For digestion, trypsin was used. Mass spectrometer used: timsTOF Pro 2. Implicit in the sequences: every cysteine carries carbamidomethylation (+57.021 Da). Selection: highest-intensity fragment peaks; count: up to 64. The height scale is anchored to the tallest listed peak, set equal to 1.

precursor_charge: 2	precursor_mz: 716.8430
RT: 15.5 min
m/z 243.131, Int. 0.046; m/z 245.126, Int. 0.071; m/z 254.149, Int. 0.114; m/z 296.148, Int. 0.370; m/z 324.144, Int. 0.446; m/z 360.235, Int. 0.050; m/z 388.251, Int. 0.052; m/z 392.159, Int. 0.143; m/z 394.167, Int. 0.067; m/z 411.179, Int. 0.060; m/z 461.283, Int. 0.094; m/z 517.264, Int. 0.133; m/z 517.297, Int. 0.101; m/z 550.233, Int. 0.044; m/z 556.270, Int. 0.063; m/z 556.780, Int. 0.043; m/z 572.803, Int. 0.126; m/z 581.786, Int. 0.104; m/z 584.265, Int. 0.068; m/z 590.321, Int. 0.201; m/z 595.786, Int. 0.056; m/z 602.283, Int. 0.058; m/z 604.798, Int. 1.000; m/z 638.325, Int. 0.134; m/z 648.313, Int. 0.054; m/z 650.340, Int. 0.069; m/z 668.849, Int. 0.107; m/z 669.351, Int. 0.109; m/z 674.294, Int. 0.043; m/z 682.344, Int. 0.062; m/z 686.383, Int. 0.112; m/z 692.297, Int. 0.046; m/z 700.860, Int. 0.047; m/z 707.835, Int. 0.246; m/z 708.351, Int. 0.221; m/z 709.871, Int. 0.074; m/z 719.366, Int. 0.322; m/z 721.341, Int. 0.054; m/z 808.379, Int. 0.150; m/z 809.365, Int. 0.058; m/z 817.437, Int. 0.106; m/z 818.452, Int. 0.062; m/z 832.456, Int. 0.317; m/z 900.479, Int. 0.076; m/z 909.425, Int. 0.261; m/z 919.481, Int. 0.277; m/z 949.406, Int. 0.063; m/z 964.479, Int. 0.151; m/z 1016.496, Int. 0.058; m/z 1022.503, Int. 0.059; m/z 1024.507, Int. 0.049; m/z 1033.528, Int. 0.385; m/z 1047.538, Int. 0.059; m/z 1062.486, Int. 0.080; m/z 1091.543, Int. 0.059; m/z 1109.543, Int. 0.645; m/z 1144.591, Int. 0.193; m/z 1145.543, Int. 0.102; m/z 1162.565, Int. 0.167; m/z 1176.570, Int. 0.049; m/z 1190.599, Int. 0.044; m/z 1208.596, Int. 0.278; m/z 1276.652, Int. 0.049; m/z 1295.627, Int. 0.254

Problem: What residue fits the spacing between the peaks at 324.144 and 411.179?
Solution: Peak-to-peak difference 87.035; matches serine (S), residue mass 87.032.

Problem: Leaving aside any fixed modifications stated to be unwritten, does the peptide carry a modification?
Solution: No.

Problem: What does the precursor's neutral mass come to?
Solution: That works out to 1431.671 Da: (m/z − 1.00728) × 2.

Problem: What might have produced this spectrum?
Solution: HWSLTSSQTTER
Probability: 0.99
Close rivals: n/a

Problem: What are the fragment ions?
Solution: 1109.543: y10, 324.144: b2, 296.148: a2, 909.425: y8, 1295.627: y11, 707.835: p-18^2+, 808.379: y7, 556.270: b10-18^2+, 411.179: b3, 1091.543: y10-18, 1022.503: y9, 648.313: y11^2+, 721.341: y6
Probable co-eluting peptide: ASLENSLEETKGR [z=2] - 360.235: y3, 461.283: y4, 590.321: y5, 719.366: y6, 832.456: y7, 919.481: y8, 1033.528: y9, 1162.565: y10